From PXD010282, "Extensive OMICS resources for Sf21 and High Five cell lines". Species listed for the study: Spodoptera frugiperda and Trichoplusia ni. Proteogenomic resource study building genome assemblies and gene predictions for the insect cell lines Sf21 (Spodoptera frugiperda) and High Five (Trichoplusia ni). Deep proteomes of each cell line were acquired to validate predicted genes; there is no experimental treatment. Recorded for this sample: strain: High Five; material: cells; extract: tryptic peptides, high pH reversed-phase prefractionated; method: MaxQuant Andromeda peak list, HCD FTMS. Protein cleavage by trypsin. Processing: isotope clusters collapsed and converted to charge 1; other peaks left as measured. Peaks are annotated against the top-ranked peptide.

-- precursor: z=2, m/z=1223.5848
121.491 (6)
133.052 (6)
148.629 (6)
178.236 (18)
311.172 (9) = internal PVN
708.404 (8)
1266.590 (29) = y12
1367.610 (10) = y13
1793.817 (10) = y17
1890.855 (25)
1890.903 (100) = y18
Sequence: ASSPVNPPSELTPTSSDSIETSSR, probability 60%
Measured neutral mass: 2445.155 Da